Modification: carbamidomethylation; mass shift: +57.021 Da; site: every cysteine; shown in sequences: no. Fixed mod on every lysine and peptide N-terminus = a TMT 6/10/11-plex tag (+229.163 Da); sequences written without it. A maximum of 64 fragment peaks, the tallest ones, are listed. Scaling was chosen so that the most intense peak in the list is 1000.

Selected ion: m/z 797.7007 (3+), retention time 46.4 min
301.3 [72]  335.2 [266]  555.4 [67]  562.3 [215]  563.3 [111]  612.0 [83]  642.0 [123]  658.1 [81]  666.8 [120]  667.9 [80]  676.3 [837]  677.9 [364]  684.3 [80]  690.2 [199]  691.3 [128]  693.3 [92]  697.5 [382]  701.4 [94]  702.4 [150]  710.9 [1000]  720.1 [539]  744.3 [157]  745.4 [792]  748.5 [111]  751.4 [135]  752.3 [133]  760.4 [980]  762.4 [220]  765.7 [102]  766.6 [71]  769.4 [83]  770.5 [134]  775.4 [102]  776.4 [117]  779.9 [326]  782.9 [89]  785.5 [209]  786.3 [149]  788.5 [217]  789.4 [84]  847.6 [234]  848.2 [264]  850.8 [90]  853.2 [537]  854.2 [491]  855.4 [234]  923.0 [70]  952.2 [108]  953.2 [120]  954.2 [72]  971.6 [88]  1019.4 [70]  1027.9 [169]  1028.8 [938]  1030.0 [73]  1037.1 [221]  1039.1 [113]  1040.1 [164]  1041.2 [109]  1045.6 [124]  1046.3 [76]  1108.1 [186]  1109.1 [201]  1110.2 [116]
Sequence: APPSDGRESLDTGSMGPGDCR
Assignment confidence: highly likely, 90%
Close rivals: none in contention
Chemical formula: C92[13C]4H156N29[15N]O37S2
Share of listed intensity explained: 20%
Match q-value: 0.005
Stretches of unproven order: P2-D5, G6-D11, T12-G18
Marked peaks: b19(2+) 1028.8; b5 697.5; b11(2+) 677.9; y2 335.2; y16(2+) 848.2; b20(2+) 1109.1; y7-NH3 775.4; b18(2+) 971.6; y20(2+) 1046.3; b1 301.3; y10-H2O 1019.4

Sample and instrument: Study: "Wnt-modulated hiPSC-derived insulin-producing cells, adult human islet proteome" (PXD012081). Organism of origin: Homo sapiens. Sample conditions: run type: fraction series; material: hiPSC-derived pancreatic endocrine cells and adult pancreatic islets (mixed in TMT pool); extract: basic pH reversed-phase peptide fraction. Cleaved with trypsin. For these measurements the instrument was Orbitrap Fusion and fragmentation was done by CID. Fragments were measured at unit resolution, so match them within 0.5 m/z.